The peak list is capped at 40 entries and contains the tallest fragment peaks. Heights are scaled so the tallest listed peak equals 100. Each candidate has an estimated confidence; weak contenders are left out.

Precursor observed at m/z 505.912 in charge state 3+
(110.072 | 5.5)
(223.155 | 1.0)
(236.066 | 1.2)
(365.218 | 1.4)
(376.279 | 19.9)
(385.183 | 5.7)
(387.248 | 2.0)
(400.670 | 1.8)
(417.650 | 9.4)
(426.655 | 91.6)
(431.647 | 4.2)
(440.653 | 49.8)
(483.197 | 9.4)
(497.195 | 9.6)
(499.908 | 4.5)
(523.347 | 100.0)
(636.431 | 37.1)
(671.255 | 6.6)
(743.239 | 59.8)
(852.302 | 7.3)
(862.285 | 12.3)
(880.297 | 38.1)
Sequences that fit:
1. [Acetyl]-ARDY[Phospho]DHLFK[TMT6plex] - confident
Mods: acetylation on the N-terminus, phosphorylation on Y4 and a TMT 6/10/11-plex tag on K9
Calculated monoisotopic mass: 1514.7122 Da
Matched intensity: 74%
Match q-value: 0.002
From protein: Ras-related protein Rab-35 (RAB35, Q15286)
Measured neutral mass: 1514.714 Da
Order taken from the database: A1-D3, Y4-D5
Assignments:
(110.072 | 5.5) (imm(H))
(223.155 | 1.0) (unknown)
(236.066 | 1.2) (unknown)
(365.218 | 1.4) (unknown)
(376.279 | 19.9) (y1)
(385.183 | 5.7) (b3)
(387.248 | 2.0) (y4(2+))
(400.670 | 1.8) (unknown)
(417.650 | 9.4) (unknown)
(426.655 | 91.6) (unknown)
(431.647 | 4.2) (b6-H2O(2+))
(440.653 | 49.8) (b6(2+))
(483.197 | 9.4) (unknown)
(497.195 | 9.6) (b7(2+))
(499.908 | 4.5) (precursor-H2O(3+))
(523.347 | 100.0) (y2)
(636.431 | 37.1) (y3)
(671.255 | 6.6) (unknown)
(743.239 | 59.8) (b5)
(852.302 | 7.3) (a6)
(862.285 | 12.3) (b6-H2O)
(880.297 | 38.1) (b6)

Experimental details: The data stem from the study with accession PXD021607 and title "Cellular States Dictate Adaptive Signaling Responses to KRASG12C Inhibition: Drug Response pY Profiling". Sample source (organism): Homo sapiens. Experimental condition: material: KRAS G12C lung cancer cell lines; genotype: KRAS G12C; extract: phosphotyrosine peptide enrichment (anti-pY-1000 and IMAC). Cleavage enzyme: trypsin. Spectra were acquired on Q Exactive.